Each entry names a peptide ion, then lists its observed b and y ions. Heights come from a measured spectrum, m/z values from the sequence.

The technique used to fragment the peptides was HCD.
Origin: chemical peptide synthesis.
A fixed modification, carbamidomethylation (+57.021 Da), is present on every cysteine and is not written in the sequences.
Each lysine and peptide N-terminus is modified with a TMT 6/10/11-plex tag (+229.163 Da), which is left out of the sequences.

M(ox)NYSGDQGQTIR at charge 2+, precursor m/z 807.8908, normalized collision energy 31
(175.119,18.0%)(y1)  (288.203,2.0%)(y2)  (377.206,8.0%)(b1)  (389.251,2.0%)(y3)  (491.249,2.0%)(b2)
(574.331,3.0%)(y5)  (654.312,6.0%)(b3)  (702.389,100.0%)(y6)  (741.344,5.0%)(b4)  (798.365,6.0%)(b5)
(817.416,3.0%)(y7)  (874.438,9.0%)(y8)  (913.392,41.0%)(b6)  (961.470,10.0%)(y9)  (1041.451,3.0%)(b7)
(1124.533,7.0%)(y10)  (1226.531,2.0%)(b9)  (1238.576,18.0%)(y11)  (1327.579,3.0%)(b10)  (1440.663,5.0%)(b11)

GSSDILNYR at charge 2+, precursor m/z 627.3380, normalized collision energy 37
(175.119,22.0%)(y1)  (287.192,4.0%)(b1)  (338.182,7.0%)(y2)  (374.224,3.0%)(b2)  (452.225,4.0%)(y3)
(461.256,3.0%)(b3)  (565.309,6.0%)(y4)  (576.283,100.0%)(b4)  (678.393,61.0%)(y5)  (689.367,53.0%)(b5)
(793.420,4.0%)(y6)  (802.451,25.0%)(b6)  (880.452,5.0%)(y7)  (916.494,27.0%)(b7)  (967.484,6.0%)(y8)

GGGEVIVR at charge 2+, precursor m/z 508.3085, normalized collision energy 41
(175.119,85.0%)(y1)  (274.187,6.0%)(y2)  (287.192,4.0%)(b1)  (387.271,3.0%)(y3)  (401.235,4.0%)(b3)
(486.340,20.0%)(y4)  (530.277,90.0%)(b4)  (629.346,100.0%)(b5)  (672.404,2.0%)(y6)  (729.425,7.0%)(y7)
(742.430,38.0%)(b6)

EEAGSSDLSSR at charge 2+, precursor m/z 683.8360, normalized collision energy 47
(175.119,99.0%)(y1)  (262.151,17.0%)(y2)  (349.183,15.0%)(y3)  (359.213,46.0%)(b1)  (462.267,100.0%)(y4)
(488.255,51.0%)(b2)  (559.292,22.0%)(b3)  (616.314,22.0%)(b4)  (664.326,6.0%)(y6)  (703.346,13.0%)(b5)
(790.378,11.0%)(b6)  (808.380,6.0%)(y8)  (879.417,19.0%)(y9)  (905.405,80.0%)(b7)  (1008.459,12.0%)(y10)
(1192.553,7.0%)(b10)

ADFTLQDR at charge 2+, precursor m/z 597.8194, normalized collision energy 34
(175.119,100.0%)(y1)  (290.146,9.0%)(y2)  (301.207,9.0%)(b1)  (416.234,56.0%)(b2)  (418.204,4.0%)(y3)
(563.303,15.0%)(b3)  (632.336,6.0%)(y5)  (664.350,38.0%)(b4)  (777.434,22.0%)(b5)  (779.405,46.0%)(y6)
(894.432,11.0%)(y7)  (905.493,15.0%)(b6)  (1020.520,48.0%)(b7)

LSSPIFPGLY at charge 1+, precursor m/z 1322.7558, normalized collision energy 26
(343.254,3.0%)(b1)  (430.286,3.0%)(b2)  (449.239,9.0%)(y4)  (517.318,14.0%)(b3)  (596.308,5.0%)(y5)
(727.455,32.0%)(b5)  (806.445,8.0%)(y7)  (874.524,100.0%)(b6)  (893.477,3.0%)(y8)  (971.576,2.0%)(b7)
(980.509,1.0%)(y9)  (1028.598,6.0%)(b8)  (1141.682,22.0%)(b9)

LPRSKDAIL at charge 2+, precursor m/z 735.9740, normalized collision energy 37
(343.254,26.0%)(b1)  (520.853,3.0%)(b5²⁺)  (564.851,9.0%)(y8²⁺)  (578.366,100.0%)(b6²⁺)  (596.408,3.0%)(b3)
(613.885,19.0%)(b7²⁺)  (670.427,16.0%)(b8²⁺)  (788.508,2.0%)(y5)  (875.540,3.0%)(y6)  (1128.694,8.0%)(y8)
(1155.725,2.0%)(b6)

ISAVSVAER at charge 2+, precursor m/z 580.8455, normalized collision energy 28
(175.119,100.0%)(y1)  (343.254,55.0%)(b1)  (375.199,5.0%)(y3)  (430.286,10.0%)(b2)  (501.323,10.0%)(b3)
(561.299,11.0%)(y5)  (600.392,20.0%)(b4)  (660.367,6.0%)(y6)  (687.424,25.0%)(b5)  (731.405,8.0%)(y7)
(786.492,12.0%)(b6)  (818.437,59.0%)(y8)  (857.529,29.0%)(b7)  (986.572,37.0%)(b8)

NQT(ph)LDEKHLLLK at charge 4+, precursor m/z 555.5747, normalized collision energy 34
(344.213,4.0%)(b1)  (376.276,56.0%)(y1)  (403.953,7.0%)(y6³⁺)  (426.797,11.0%)(y5²⁺)  (446.967,21.0%)(y7³⁺)
(472.272,4.0%)(b2)  (485.310,5.0%)(y8³⁺)  (489.360,92.0%)(y2)  (502.257,23.0%)(b8³⁺)  (523.004,38.0%)(y9³⁺)
(539.952,10.0%)(b9³⁺)  (577.646,5.0%)(b10³⁺)  (602.444,100.0%)(y3)  (605.426,6.0%)(y6²⁺)  (669.947,4.0%)(y7²⁺)
(684.352,10.0%)(b7²⁺)  (715.528,23.0%)(y4)

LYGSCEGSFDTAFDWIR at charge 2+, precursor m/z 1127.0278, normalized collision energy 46
(175.119,100.0%)(y1)  (288.203,13.0%)(y2)  (343.254,85.0%)(b1)  (474.282,86.0%)(y3)  (506.318,26.0%)(b2)
(563.339,19.0%)(b3)  (589.309,6.0%)(y4)  (650.371,19.0%)(b4)  (807.415,3.0%)(y6)  (810.402,8.0%)(b5)
(908.462,18.0%)(y7)  (939.444,9.0%)(b6)  (996.466,8.0%)(b7)  (1083.498,8.0%)(b8)

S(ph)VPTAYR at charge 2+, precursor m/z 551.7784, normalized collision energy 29
(175.119,81.0%)(y1)  (304.164,2.0%)(y5²⁺)  (338.182,17.0%)(y2)  (397.169,51.0%)(b1)  (409.219,9.0%)(y3)
(496.237,18.0%)(b2)  (510.267,3.0%)(y4)  (607.320,100.0%)(y5)  (694.337,5.0%)(b4)  (706.388,45.0%)(y6)
(765.375,17.0%)(b5)  (928.438,15.0%)(b6)

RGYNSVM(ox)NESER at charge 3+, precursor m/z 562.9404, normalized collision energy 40
(175.119,100.0%)(y1)  (193.639,10.3%)(b1²⁺)  (222.150,6.9%)(b2²⁺)  (303.682,3.4%)(b3²⁺)  (304.162,10.3%)(y2)
(360.703,34.5%)(b4²⁺)  (386.271,5.2%)(b1)  (391.194,55.2%)(y3)  (404.219,82.8%)(b5²⁺)  (443.293,3.4%)(b2)
(453.753,44.8%)(b6²⁺)  (520.236,24.1%)(y4)  (527.271,19.0%)(b7²⁺)  (584.293,8.6%)(b8²⁺)  (606.356,8.6%)(b3)
(634.279,68.9%)(y5)  (648.814,5.2%)(b9²⁺)  (720.399,17.2%)(b4)  (756.851,1.7%)(b11²⁺)  (781.315,15.5%)(y6)
(807.431,24.1%)(b5)  (906.500,13.8%)(b6)

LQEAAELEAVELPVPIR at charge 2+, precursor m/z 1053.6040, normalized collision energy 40
(175.119,57.0%)(y1)  (343.254,100.0%)(b1)  (385.256,41.0%)(y3)  (471.313,53.0%)(b2)  (581.377,30.0%)(y5)
(600.355,63.0%)(b3)  (671.393,41.0%)(b4)  (694.461,73.0%)(y6)  (742.430,37.0%)(b5)  (823.504,12.0%)(y7)
(871.472,89.0%)(b6)  (922.572,13.0%)(y8)  (984.556,26.0%)(b7)  (993.609,41.0%)(y9)  (1113.599,35.0%)(b8)
(1122.652,19.0%)(y10)  (1184.636,31.0%)(b9)  (1235.736,29.0%)(y11)  (1283.704,10.0%)(b10)  (1364.778,19.0%)(y12)
(1412.747,17.0%)(b11)  (1435.816,25.0%)(y13)  (1506.853,34.0%)(y14)  (1635.895,14.0%)(y15)  (1763.954,18.0%)(y16)

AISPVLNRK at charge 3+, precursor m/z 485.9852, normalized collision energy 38
(301.207,33.3%)(b1)  (376.276,46.7%)(y1)  (414.291,26.7%)(b2)  (478.316,20.0%)(y6²⁺)  (501.323,100.0%)(b3)
(521.832,26.7%)(y7²⁺)  (540.840,13.3%)(b8²⁺)  (578.374,33.3%)(y8²⁺)  (697.445,53.3%)(b5)  (810.529,6.7%)(b6)
(955.625,13.3%)(y6)  (1042.657,6.7%)(y7)